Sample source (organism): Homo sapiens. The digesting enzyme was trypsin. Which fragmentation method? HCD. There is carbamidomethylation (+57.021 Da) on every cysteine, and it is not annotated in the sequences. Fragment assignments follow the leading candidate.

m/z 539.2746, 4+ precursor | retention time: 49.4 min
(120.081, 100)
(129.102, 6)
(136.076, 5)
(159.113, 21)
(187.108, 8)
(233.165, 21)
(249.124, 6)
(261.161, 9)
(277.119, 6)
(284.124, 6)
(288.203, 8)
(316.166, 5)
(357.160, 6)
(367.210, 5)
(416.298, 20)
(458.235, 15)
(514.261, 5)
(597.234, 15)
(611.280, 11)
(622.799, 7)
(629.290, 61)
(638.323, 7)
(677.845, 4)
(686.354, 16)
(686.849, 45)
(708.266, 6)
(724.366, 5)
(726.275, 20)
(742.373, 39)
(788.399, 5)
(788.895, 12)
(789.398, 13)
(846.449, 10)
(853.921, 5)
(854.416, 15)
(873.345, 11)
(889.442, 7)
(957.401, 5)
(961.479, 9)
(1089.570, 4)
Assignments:
- 120.081: immonium F
- 686.849: y11++
- 233.165: a2
- 159.113: int. SV-CO
- 416.298: y3
- 854.416: y14++
- 458.235: y11+++
- 789.398: y13++ M+1
- 788.895: y13++
- 846.449: y6
- 261.161: b2
- 961.479: y7
- 187.108: int. SV
- 638.323: y10++
- 129.102: y1-H2O
- 284.124: int. PAD
- 316.166: int. FPA
- 514.261: int. EDIR
- 1089.570: y8
- 677.845: y11-H2O++
Sequence: IFSVMGFPADKDWEDIRK
ID confidence: 99%
Elemental formula: C99H148N24O28S | Theoretical neutral mass: 2153.0616 Da | Precursor mass error: +3.6 ppm | Explained intensity: 57% | Protein match: Cyclin-dependent kinase 19 (CDK19, Q9BWU1) | Location: 255-272 | Observed mass: 2153.069 Da